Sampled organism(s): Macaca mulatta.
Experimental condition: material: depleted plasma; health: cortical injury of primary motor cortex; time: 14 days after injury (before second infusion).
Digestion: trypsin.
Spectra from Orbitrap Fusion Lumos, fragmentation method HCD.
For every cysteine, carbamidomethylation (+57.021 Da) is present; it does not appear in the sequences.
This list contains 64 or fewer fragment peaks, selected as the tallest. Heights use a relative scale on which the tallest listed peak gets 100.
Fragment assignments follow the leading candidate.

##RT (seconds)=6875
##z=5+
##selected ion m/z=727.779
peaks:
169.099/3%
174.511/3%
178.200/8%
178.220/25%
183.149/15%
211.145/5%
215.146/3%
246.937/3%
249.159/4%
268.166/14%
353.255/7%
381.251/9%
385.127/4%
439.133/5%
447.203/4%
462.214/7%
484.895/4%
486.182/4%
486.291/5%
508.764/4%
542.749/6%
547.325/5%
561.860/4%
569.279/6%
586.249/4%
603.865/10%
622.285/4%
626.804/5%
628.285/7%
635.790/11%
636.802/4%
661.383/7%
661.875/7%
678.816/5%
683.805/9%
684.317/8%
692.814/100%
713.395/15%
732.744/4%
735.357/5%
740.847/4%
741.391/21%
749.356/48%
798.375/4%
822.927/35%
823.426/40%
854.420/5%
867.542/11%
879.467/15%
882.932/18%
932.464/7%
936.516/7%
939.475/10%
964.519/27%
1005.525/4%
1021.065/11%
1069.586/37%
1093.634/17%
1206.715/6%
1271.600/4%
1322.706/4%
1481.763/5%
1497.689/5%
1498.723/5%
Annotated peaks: 183.149 = int IP-CO, 211.145 = int IP, 268.166 = int PIG, 381.251 = int IPIG, 385.127 = b3, 462.214 = b13+++, 486.182 = b4, 486.291 = y4, 542.749 = b11++, 547.325 = y9++, 603.865 = y10++, 635.790 = b12++, 661.383 = y11++, 683.805 = b13-H2O++, 692.814 = b13++, 713.395 = y18+++, 740.847 = b14-NH3++, 741.391 = y12++, 749.356 = b14++, 822.927 = y13++, 823.426 = y13++ iso1, 854.420 = b16++, 867.542 = y7, 879.467 = y14++, 882.932 = b17++, 939.475 = b18++, 964.519 = y16++, 1021.065 = y17++, 1069.586 = y18++, 1093.634 = y9, 1206.715 = y10, 1271.600 = b23++, 1481.763 = y12, 1497.689 = b14
Proposed peptide: SCHTGLGRSAGWNIPIGLLYCDLPEPRKPLEK
Assignment confidence: confident, 99%
Elemental formula: C161H256N46O46S2; Monoisotopic mass: 3633.8548 Da; Explained intensity: 76%; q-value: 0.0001